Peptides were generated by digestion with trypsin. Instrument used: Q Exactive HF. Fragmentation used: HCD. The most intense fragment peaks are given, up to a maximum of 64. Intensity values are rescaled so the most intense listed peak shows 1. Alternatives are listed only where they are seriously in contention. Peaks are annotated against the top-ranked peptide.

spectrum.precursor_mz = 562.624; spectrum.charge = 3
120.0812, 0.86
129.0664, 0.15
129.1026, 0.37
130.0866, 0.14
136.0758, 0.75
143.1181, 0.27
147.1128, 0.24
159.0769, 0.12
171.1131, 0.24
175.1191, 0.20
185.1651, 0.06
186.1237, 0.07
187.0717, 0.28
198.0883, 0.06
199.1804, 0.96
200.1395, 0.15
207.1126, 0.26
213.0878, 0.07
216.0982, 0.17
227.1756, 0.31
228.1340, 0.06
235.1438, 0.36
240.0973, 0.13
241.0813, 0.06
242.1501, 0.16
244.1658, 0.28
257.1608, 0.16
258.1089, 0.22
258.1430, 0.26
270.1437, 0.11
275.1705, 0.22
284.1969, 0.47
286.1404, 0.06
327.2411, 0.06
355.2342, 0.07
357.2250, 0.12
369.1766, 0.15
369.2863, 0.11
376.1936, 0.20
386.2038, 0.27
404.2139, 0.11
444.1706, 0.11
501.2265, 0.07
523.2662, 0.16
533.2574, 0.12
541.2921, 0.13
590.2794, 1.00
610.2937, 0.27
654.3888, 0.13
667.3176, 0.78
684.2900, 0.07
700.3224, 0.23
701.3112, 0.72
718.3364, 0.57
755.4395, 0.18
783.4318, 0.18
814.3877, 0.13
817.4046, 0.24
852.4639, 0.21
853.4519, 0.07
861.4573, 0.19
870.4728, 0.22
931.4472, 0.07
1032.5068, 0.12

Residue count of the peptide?
Its length is 16 residues.

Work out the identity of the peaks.
147.1128 y1; 275.1705 y2; 404.2139 y3; 533.2574 y4; 590.2794 y5; 718.3364 y6; 817.4046 y7; 931.4472 y8; 227.1756 b2; 284.1969 b3; 654.3888 b7; 129.1026 y1-H2O; 130.0866 y1-NH3; 257.1608 y2-H2O; 258.1430 y2-NH3; 386.2038 y3-H2O; 700.3224 y6-H2O; 701.3112 y6-NH3; 199.1804 a2; 129.0664 internal-AG; 143.1181 internal-IG-CO; 159.0769 internal-GE-CO; 171.1131 internal-IG; 187.0717 internal-GE; 198.0883 internal-TN-H2O; 200.1395 internal-VQ-CO; 216.0982 internal-TN; 228.1340 internal-VQ; 240.0973 internal-EQ-H2O; 242.1501 internal-GLA; 258.1089 internal-EQ; 355.2342 internal-IGLA; 444.1706 internal-QGEE

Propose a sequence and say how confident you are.
LIGLAGETNVQGEEQK - highly likely

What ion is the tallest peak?
The ion y5 gives the peak at m/z 590.2794; it corresponds to the last 5 residues (GEEQK), charge 1+.